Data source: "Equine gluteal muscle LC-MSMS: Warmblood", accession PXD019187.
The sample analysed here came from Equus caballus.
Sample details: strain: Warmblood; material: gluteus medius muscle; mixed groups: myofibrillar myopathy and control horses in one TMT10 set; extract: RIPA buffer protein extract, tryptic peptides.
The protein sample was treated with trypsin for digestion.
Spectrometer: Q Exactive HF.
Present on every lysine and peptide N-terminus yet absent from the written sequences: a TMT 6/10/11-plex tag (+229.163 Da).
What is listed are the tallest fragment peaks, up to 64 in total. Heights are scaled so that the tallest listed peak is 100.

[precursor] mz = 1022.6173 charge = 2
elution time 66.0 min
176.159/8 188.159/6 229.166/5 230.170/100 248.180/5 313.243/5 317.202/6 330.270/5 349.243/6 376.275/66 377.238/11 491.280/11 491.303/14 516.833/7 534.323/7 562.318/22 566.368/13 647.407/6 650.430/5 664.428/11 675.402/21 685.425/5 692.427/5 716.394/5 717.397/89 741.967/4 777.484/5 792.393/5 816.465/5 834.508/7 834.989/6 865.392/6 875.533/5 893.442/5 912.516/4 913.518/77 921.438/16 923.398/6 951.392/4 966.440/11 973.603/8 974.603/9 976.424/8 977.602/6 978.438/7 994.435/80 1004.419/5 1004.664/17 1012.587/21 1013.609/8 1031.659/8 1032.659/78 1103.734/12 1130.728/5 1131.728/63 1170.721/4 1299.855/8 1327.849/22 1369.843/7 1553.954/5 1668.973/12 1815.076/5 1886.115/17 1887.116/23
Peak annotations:
- cleaved tag, 230.170
- a1, 349.243
- y1, 376.275
- b1, 377.238
- b2, 491.280
- y2, 491.303
- a3, 534.323
- b3, 562.318
- b6++, 566.368
- a4, 647.407
- b8++, 664.428
- b4, 675.402
- y8++, 685.425
- y4, 717.397
- y9++, 741.967
- y5, 816.465
- y11++, 834.508
- b11++, 834.989
- y6, 913.518
- a5, 1004.664
- y7, 1012.587
- prec-H2O++, 1013.609
- b5, 1032.659
- a6, 1103.734
- b6, 1131.728
- a8, 1299.855
- b8, 1327.849
- y8, 1369.843
- b10, 1553.954
- b11, 1668.973
Top hit: FNALKVPVPEDK [0.99]
Formula: C87[13C]12H161N18[15N]3O24
Explained intensity: 70%
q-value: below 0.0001
From protein: ATP synthase peripheral stalk subunit d (ATP5PD, A0A9L0TAI0)